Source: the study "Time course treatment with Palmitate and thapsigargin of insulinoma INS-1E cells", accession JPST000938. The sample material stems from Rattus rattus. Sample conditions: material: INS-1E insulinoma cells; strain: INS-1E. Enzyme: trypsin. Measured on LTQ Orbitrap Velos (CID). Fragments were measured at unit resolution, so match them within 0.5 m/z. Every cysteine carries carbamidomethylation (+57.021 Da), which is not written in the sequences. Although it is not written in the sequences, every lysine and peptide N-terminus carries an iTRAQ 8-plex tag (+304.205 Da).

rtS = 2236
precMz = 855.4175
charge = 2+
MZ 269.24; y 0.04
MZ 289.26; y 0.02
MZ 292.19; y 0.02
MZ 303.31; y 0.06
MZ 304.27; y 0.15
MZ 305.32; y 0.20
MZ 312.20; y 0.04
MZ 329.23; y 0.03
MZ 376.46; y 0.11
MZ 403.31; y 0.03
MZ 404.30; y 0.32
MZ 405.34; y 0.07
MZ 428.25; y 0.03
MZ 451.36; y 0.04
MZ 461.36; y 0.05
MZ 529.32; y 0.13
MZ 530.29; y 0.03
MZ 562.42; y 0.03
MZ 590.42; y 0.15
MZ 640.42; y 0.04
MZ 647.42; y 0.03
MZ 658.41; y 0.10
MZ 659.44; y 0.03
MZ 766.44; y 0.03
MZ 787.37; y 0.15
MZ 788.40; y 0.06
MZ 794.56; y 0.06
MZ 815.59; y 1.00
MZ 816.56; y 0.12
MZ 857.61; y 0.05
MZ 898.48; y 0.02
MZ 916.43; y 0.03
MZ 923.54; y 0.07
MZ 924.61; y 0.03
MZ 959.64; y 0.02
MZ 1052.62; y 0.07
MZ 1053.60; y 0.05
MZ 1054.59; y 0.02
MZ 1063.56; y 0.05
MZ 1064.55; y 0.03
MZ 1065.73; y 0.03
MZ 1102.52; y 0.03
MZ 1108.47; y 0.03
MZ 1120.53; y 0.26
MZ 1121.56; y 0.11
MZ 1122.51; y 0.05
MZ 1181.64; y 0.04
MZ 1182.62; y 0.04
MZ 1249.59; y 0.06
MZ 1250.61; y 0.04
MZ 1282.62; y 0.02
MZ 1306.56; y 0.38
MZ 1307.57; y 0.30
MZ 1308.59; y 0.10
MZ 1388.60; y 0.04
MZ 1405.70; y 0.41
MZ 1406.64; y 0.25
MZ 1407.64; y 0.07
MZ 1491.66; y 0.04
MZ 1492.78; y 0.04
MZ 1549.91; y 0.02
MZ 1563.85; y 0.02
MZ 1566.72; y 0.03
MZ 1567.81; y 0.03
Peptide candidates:
1) VGEGFEEETVD[Dehydrated]GR	very likely, 85%
Molecular formula: C66[13C]7H112N19[15N]O27; Calculated mass: 1708.8211 Da; Matched intensity: 51%; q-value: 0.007; Protein match: Cellular retinoic acid-binding protein 1 (Crabp1, P62966); Location: 68-80
Fragment matches: 312.20 y3-NH3 | 329.23 y3 | 376.46 a1 | 404.30 b1 | 405.34 b1 iso1 | 428.25 y4 | 461.36 b2 | 529.32 y5 | 530.29 y5 iso1 | 562.42 a3 | 590.42 b3 | 640.42 y6-H2O | 647.42 b4 | 658.41 y6 | 659.44 y6 iso1 | 766.44 a5 | 787.37 y7 | 788.40 y7 iso1 | 794.56 b5 | 898.48 y8-H2O | 916.43 y8 | 923.54 b6 | 924.61 b6 iso1 | 1052.62 b7 | 1053.60 b7 iso1 | 1063.56 y9 | 1064.55 y9 iso1 | 1102.52 y10-H2O | 1120.53 y10 | 1121.56 y10 iso1 | 1181.64 b8 | 1249.59 y11 | 1250.61 y11 iso1 | 1282.62 b9 | 1306.56 y12 | 1307.57 y12 iso1